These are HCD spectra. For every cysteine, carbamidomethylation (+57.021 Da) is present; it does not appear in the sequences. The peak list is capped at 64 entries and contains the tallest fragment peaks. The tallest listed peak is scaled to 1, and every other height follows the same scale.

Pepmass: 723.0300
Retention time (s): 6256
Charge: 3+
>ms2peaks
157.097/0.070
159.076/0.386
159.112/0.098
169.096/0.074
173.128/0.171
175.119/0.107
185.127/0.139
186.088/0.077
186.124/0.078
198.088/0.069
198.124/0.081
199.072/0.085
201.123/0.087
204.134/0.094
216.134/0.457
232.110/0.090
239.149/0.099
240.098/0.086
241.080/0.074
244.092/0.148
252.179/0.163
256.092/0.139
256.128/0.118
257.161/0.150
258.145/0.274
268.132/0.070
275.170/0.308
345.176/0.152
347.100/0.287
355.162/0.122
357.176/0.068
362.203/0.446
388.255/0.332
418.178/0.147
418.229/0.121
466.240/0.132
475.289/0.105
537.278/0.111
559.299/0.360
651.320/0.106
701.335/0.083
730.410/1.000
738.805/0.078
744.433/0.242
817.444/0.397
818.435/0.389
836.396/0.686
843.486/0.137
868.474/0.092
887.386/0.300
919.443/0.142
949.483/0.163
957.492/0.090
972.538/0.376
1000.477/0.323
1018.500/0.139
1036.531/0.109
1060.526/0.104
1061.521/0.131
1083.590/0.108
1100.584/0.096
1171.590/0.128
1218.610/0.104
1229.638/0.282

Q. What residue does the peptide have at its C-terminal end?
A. Lysine (K).

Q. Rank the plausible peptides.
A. ASGLHANANLSADQSPSALSAGK, 0.99

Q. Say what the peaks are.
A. 204.134 y2 | 275.170 y3 | 362.203 y4 | 475.289 y5 | 730.410 y8 | 817.444 y9 | 1060.526 y11 | 159.076 b2 | 466.240 b5 | 537.278 b6 | 651.320 b7 | 836.396 b9 | 949.483 b10 | 186.124 y2-H2O | 257.161 y3-H2O | 258.145 y3-NH3 | 345.176 y4-NH3 | 198.088 b3-H2O | 1018.500 b11-H2O | 173.128 LS-CO internal | 185.127 AL internal | 186.088 AN internal | 201.123 LS internal | 244.092 DQ internal | 256.128 PSA internal | 1061.521 y11 13C

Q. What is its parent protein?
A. PDZ and LIM domain protein 5 (PDLIM5, Q96HC4), residues 176 to 198.